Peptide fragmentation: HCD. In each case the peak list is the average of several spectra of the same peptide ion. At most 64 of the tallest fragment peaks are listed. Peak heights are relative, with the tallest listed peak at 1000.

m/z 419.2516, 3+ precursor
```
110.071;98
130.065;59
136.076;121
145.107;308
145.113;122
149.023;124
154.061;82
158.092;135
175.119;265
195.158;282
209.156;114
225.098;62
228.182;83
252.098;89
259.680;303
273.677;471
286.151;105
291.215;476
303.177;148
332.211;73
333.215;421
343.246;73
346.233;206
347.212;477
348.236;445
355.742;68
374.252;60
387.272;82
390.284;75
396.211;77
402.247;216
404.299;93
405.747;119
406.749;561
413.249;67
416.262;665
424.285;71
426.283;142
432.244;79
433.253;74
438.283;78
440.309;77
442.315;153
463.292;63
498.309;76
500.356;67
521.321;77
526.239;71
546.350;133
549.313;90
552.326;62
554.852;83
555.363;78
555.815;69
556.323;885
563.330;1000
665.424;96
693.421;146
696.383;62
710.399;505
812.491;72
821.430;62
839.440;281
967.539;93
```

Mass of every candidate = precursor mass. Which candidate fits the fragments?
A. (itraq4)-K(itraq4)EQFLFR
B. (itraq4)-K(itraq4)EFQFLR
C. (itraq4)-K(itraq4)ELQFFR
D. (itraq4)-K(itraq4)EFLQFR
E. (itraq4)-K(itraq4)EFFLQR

E, (itraq4)-K(itraq4)EFFLQR.

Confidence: 99%
Peak identities: 175.119 -> y1; 303.177 -> y2; 416.262 -> y3; 563.330 -> y4; 710.399 -> y5; 839.440 -> y6; 209.156 -> b1(2+); 546.350 -> b2; 273.677 -> b2(2+); 693.421 -> b3; 347.212 -> b3(2+); 158.092 -> y1-NH3; 286.151 -> y2-NH3; 821.430 -> y6-H2O; 665.424 -> a3; 413.249 -> p-H2O(3+); 145.107 -> intact tag